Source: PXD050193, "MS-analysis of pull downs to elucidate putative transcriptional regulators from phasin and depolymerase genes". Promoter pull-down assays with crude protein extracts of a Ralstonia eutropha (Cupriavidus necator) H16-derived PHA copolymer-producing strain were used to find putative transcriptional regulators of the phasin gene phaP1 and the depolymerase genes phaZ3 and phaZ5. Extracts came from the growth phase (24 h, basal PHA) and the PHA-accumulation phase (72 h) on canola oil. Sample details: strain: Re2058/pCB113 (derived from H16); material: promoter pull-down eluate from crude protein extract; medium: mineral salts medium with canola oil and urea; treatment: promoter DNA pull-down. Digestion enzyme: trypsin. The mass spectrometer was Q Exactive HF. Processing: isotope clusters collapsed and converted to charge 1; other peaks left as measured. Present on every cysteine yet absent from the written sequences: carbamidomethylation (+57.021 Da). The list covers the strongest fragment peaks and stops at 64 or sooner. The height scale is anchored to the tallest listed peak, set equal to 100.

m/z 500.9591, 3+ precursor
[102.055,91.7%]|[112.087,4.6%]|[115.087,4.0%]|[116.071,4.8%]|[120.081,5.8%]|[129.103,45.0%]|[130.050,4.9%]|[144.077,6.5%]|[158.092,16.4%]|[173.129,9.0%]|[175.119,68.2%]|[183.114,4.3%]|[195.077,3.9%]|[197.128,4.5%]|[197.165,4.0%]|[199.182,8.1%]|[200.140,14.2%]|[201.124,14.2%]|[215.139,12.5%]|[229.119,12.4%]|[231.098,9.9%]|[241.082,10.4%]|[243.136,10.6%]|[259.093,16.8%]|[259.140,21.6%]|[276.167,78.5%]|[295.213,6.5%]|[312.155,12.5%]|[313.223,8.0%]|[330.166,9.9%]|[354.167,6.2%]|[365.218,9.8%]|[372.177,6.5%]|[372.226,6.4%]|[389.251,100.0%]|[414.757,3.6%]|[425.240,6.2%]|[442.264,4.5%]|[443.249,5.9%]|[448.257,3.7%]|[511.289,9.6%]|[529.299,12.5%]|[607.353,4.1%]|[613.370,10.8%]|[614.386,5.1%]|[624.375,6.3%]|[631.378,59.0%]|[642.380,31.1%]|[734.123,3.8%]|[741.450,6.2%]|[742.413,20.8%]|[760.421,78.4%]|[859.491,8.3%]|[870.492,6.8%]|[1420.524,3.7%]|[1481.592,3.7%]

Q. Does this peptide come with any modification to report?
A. Negative.

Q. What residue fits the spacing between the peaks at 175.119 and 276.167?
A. Between the peaks lies a gap of 101.048, matching threonine (T), for which the residue mass is 101.048.

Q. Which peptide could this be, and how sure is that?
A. AKLESLVEELITR (99%)

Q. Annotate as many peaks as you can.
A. {"102.06": "imm E", "112.09": "imm R-NH3", "158.09": "y1-NH3", "173.13": "internal SL-CO", "175.12": "y1", "183.11": "b2-NH3", "197.13": "internal IT-H2O", "200.14": "b2", "201.12": "internal SL", "215.14": "internal IT", "229.12": "internal VE", "231.10": "internal EE-CO", "241.08": "internal EE-H2O", "243.14": "internal LE", "259.09": "internal EE", "259.14": "y2-NH3", "276.17": "y2", "295.21": "b3-H2O", "312.16": "internal LES-H2O", "313.22": "b3", "330.17": "internal LES", "354.17": "internal EEL-H2O", "372.18": "internal EEL", "372.23": "y3-NH3", "389.25": "y3", "425.24": "b4-NH3", "442.26": "b4", "443.25": "internal LESL", "511.29": "b5-H2O", "529.30": "b5", "613.37": "y5-H2O", "614.39": "a6", "624.38": "b6-H2O", "631.38": "y5", "642.38": "b6", "741.45": "b7", "742.41": "y6-H2O", "760.42": "y6", "859.49": "y7", "870.49": "b8"}